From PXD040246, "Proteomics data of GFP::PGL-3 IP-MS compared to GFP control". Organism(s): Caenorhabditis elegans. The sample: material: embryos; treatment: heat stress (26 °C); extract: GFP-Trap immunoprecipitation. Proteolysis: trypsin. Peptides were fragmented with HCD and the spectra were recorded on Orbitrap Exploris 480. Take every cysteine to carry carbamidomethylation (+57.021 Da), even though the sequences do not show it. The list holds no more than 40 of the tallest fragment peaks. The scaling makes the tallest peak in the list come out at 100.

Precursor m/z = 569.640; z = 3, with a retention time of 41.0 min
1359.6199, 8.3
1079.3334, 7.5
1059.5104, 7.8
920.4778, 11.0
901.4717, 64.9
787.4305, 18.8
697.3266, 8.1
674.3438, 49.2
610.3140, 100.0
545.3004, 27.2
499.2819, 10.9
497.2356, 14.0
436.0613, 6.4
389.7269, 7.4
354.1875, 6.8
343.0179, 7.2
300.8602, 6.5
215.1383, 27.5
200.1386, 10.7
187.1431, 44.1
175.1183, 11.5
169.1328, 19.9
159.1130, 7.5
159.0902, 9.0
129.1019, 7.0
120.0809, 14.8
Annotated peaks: 610.3140 (b6) | 901.4717 (y7) | 674.3438 (y5) | 545.3004 (y4) | 787.4305 (y6) | 497.2356 (PVGDQ internal) | 175.1183 (y1) | 920.4778 (b9)
Best candidate: IPVGDQPVNIEEQIR
Certainty: fairly confident, 90%
Modifications: none
Formula: C74H123N21O25
Intensity explained: 58%
Backbone bonds with an ion: 6 of 14
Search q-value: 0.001
Protein's organism: Caenorhabditis elegans
Residues whose order the peaks leave open: I1-Q6, P7-V8, E12-I14